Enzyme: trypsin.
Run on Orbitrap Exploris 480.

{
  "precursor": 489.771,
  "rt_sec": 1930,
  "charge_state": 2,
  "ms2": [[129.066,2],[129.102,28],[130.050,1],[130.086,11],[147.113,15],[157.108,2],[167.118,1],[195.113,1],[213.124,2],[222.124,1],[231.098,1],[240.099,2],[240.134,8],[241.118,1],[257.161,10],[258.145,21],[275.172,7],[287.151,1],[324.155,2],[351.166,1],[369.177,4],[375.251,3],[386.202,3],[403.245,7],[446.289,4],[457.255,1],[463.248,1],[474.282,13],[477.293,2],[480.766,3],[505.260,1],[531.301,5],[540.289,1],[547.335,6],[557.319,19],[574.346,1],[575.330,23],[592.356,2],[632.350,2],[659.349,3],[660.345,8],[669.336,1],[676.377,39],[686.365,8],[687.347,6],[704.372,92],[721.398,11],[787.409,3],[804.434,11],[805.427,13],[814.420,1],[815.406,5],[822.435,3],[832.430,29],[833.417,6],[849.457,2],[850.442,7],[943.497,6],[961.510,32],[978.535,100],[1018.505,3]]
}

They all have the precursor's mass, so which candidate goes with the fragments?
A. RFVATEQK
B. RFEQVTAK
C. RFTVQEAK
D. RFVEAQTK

A fits best. b and y ions that find a matching peak: 9 for A, 4 for B, 4 for C and 4 for D.

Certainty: 99%
Matched peaks:
mz,ion
129.102,y1-H2O
130.086,y1-NH3
147.113,y1
231.098,int TE
257.161,y2-H2O
258.145,y2-NH3
275.172,y2
287.151,b2-NH3
375.251,a3
386.202,y3-H2O
403.245,b3
446.289,a4
457.255,b4-NH3
474.282,b4
480.766,p-H2O++
505.260,y4
547.335,a5
557.319,b5-H2O
575.330,b5
676.377,a6
686.365,b6-H2O
687.347,b6-NH3
704.372,b6
804.434,a7
814.420,b7-H2O
815.406,b7-NH3
822.435,y7
832.430,b7
978.535,p